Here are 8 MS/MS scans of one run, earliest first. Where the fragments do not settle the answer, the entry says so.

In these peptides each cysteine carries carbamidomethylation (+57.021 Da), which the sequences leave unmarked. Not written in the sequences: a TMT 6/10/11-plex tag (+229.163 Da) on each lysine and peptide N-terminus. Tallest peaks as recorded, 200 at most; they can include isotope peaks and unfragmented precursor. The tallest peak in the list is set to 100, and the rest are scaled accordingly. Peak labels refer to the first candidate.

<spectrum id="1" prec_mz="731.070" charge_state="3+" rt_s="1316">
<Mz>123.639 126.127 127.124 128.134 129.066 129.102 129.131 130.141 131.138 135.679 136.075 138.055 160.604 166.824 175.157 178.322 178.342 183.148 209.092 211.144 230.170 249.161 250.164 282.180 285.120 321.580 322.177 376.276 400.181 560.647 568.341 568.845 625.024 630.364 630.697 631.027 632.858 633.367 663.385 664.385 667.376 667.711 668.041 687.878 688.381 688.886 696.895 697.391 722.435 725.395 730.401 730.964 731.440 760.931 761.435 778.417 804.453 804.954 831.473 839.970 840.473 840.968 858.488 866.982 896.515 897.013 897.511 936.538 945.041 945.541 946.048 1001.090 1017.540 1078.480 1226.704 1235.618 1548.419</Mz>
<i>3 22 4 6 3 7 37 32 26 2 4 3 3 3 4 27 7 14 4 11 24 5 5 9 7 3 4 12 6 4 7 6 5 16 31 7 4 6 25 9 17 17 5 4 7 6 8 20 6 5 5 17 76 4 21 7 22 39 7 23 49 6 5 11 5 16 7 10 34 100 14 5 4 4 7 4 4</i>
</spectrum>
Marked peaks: nothing assigned
Sequence: unidentified
Neutral mass: 2190.188 Da

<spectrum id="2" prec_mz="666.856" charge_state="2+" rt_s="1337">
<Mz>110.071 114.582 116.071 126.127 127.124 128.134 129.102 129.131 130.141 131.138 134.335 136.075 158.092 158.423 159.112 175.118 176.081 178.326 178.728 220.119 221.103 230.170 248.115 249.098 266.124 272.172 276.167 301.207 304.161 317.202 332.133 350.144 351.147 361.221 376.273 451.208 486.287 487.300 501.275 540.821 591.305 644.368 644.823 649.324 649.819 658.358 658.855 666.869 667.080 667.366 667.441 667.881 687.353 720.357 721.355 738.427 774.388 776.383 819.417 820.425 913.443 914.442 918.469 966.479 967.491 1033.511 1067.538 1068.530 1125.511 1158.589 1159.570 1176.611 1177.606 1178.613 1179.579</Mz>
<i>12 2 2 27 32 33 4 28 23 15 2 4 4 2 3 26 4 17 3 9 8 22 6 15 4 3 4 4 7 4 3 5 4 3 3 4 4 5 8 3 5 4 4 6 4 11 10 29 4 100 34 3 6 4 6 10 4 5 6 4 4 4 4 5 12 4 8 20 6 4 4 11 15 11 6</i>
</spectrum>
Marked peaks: 128.134 is reporter ion; 127.124 is reporter ion; 129.131 is reporter ion; 126.127 is reporter ion; 175.118 is y(1); 130.141 is reporter ion; 230.170 is whole tag; 131.138 is reporter ion; 687.353 is b(5); 1158.589 is b(10); 158.092 is y(1)-NH3; 918.469 is y(9); 301.207 is b(1); 486.287 is b(3); 774.388 is b(6)
Sequence: ANASNSPSSLR
Reliability: favoured, 75%
Neutral mass: 1331.697 Da

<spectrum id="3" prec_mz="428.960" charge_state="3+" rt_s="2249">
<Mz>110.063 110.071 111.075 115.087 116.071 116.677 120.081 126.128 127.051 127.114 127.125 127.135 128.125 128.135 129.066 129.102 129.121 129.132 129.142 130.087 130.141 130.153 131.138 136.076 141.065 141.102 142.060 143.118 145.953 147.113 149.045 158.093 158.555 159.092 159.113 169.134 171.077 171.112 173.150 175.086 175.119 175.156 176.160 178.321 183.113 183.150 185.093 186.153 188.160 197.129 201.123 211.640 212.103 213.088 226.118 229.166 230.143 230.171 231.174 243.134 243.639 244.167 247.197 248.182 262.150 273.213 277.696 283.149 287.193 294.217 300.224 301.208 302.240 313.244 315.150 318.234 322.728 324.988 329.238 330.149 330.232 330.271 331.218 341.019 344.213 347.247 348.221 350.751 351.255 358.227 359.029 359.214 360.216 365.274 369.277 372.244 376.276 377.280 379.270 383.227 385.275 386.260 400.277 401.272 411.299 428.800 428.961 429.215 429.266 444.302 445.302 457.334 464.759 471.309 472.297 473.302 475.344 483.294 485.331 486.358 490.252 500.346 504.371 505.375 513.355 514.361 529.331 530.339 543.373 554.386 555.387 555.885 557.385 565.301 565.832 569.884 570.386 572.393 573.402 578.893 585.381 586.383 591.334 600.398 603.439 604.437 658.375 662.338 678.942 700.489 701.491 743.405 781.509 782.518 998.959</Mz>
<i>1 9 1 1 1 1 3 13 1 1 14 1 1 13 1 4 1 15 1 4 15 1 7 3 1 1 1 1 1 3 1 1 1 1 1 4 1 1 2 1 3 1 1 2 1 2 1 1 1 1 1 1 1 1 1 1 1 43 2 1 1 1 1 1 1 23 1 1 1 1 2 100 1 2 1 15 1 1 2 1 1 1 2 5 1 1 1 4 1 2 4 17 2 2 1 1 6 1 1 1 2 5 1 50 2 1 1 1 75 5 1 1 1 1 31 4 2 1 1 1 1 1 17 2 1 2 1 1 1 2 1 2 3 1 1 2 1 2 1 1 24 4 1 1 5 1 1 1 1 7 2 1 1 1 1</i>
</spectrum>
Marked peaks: nothing assigned
Sequence: unknown
Neutral mass: 1283.858 Da

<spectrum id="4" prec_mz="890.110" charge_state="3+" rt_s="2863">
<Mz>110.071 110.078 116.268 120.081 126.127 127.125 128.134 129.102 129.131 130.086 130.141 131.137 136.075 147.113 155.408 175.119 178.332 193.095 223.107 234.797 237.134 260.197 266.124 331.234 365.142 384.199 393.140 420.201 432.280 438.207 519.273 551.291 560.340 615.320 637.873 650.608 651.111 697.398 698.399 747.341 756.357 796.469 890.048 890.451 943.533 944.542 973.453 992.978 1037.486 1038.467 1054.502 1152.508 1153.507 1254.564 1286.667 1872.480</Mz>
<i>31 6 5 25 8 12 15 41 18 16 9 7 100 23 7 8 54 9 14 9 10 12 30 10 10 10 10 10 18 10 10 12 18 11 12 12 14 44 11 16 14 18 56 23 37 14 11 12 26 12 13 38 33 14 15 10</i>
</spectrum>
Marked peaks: nothing assigned
Sequence: no confident match
Neutral mass: 2667.308 Da

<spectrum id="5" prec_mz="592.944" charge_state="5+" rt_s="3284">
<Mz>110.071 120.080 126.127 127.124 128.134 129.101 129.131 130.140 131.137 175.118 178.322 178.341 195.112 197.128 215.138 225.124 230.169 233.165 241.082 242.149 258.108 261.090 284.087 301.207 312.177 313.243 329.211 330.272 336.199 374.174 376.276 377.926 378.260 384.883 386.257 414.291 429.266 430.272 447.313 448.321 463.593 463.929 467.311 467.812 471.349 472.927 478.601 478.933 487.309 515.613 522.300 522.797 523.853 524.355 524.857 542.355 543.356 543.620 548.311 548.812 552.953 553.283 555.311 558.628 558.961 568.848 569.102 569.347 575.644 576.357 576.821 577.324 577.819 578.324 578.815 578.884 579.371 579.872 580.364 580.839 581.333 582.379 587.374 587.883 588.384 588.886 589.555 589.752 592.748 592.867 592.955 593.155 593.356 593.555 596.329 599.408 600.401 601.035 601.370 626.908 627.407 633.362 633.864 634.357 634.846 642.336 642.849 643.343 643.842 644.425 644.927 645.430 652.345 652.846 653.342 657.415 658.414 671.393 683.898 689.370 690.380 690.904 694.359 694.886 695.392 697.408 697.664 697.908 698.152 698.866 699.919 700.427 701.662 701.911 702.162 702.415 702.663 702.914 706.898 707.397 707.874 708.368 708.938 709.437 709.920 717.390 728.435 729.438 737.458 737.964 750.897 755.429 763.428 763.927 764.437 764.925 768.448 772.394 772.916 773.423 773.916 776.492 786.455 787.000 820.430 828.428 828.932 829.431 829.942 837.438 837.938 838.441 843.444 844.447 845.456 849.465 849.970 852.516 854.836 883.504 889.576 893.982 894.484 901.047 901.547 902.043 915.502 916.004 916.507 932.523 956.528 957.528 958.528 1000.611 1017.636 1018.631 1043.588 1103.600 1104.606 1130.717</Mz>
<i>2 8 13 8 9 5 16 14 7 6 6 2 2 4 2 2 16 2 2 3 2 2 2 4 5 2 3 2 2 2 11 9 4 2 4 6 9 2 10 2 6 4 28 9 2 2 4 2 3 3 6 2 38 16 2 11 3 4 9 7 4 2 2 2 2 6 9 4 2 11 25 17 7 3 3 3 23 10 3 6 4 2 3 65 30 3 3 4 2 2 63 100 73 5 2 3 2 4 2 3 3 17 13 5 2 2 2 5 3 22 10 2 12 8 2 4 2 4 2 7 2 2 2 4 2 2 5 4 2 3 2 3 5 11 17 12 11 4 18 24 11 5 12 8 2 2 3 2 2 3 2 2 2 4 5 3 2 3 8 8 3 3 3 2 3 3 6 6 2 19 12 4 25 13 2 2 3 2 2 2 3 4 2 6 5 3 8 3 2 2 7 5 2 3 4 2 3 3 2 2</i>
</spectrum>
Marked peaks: nothing assigned
Sequence: none found
Neutral mass: 2959.684 Da

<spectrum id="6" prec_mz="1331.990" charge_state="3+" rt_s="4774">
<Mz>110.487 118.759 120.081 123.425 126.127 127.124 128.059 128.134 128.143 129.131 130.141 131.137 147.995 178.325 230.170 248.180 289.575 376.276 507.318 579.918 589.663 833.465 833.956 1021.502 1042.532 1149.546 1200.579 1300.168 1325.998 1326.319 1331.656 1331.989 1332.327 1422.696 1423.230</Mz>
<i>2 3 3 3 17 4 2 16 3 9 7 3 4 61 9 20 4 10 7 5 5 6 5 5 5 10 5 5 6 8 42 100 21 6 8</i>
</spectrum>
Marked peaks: nothing assigned
Sequence: no confident match
Neutral mass: 3992.948 Da

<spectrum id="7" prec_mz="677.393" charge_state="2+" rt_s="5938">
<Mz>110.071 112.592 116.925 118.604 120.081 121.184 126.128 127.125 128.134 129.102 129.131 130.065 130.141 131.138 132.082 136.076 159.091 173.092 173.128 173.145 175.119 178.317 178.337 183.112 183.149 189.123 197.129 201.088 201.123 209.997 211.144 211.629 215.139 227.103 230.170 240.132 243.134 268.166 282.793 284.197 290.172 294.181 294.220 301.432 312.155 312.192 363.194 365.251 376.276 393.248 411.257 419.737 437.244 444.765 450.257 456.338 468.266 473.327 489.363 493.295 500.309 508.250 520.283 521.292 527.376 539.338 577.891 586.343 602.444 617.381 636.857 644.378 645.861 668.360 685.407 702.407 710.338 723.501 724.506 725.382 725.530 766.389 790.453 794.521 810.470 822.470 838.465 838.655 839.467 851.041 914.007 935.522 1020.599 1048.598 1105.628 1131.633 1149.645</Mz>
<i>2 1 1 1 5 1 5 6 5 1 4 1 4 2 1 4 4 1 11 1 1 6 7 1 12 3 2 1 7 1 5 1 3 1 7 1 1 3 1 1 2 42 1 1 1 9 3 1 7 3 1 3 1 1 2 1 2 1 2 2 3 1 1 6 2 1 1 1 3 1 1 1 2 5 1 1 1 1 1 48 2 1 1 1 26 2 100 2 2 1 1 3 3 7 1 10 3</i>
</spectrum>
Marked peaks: nothing assigned
Sequence: unidentified
Neutral mass: 1352.771 Da

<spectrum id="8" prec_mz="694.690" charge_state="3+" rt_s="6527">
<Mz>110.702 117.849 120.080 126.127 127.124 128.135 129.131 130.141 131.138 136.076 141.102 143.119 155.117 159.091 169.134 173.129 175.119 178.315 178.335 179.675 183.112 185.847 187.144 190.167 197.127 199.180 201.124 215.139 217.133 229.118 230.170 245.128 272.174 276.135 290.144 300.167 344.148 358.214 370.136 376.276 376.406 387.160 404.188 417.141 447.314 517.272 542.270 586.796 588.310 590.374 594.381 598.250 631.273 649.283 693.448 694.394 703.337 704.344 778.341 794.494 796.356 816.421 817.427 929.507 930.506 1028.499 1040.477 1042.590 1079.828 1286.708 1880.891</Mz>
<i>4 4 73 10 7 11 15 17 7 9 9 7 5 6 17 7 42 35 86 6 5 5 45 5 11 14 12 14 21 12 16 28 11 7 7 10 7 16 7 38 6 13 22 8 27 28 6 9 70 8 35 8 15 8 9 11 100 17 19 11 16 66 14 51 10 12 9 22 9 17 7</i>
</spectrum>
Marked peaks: nothing assigned
Sequence: none found
Neutral mass: 2081.048 Da

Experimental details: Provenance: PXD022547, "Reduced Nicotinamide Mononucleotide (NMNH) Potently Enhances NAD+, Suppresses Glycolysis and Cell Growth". In terms of species, the sample is from Homo sapiens. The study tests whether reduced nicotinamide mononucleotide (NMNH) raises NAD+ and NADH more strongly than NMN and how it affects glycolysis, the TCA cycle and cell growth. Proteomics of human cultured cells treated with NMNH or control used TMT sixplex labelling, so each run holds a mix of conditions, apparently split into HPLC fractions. Sample details: material: cultured cells. The protease here was trypsin. Instrument: Orbitrap Fusion Lumos, HCD.